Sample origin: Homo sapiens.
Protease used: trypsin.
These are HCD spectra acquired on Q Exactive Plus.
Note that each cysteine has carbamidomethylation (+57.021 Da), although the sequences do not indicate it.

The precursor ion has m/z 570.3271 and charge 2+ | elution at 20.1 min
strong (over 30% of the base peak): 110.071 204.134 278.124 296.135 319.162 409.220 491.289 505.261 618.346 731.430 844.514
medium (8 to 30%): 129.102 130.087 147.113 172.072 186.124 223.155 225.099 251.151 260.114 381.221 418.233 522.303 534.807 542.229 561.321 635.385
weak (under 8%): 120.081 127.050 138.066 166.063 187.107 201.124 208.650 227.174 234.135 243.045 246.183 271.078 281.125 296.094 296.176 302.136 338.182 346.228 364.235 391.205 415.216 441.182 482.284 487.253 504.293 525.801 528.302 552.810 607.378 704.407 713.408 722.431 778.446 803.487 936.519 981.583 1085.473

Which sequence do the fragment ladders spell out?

Neutral precursor mass: 1138.640 Da, from m/z 570.3271 at charge 2+.

y series, reading in from the C-terminus, initial value water plus a proton (19.018):
y1 147.113: +128.095 = K
y2 204.134: +57.021 = G
y3 319.162: +115.028 = D
y4 418.233: +99.071 = V
y5 505.261: +87.028 = S
y6 618.346: +113.085 = L/I
y7 731.430: +113.084 = L/I
y8 844.514: +113.084 = L/I
Mass difference, last y ion to MH+: 295.13 = a gap of unknown composition

b ladder from the N-terminus, baseline proton = 1.007:
b(n) 296.135: +295.128 = a gap of unknown composition
b(n) 409.220: +113.085 = L/I
b(n) 522.303: +113.083 = L/I
b(n) 635.385: +113.082 = L/I
b(n) 936.519: +301.134 = a gap of unknown composition
From the last b ion to the whole peptide (MH+, less water): 185.12 = a gap, perhaps G + K

So far the sequence reads [295.128 Da]LLLSVDGK, with masses in place of the unread parts. Mass does not tell L from I, so L stands for either.

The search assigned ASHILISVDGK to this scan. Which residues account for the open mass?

295.128 Da is ASH, whose residues add up to 295.128.
Peptide mass: 1138.635 Da (calculated).

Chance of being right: 0.99
Labelled peaks:
immonium H 110.071
y1-H2O 129.102
y1-NH3 130.087
y1 147.113
y2-H2O 186.124
y2-NH3 187.107
int(IS) 201.124
y2 204.134
int(HI-CO) 223.155
int(SH) 225.099
int(IL) 227.174
int(HI) 251.151
b3-H2O 278.124
b3 296.135
y3-NH3 302.136
y3 319.162
int(SHI) 338.182
int(HIL) 364.235
a4 381.221
b4-H2O 391.205
b4 409.220
int(ISVD) 415.216
y4 418.233
y9-H2O²⁺ 482.284
y5-H2O 487.253
y9²⁺ 491.289
b5-H2O 504.293
y5 505.261
b5 522.303
y10-H2O²⁺ 525.801
y10²⁺ 534.807
precursor-H2O²⁺ 561.321
y6 618.346
b6 635.385
b7-H2O 704.407
y7 731.430
y8 844.514
b9 936.519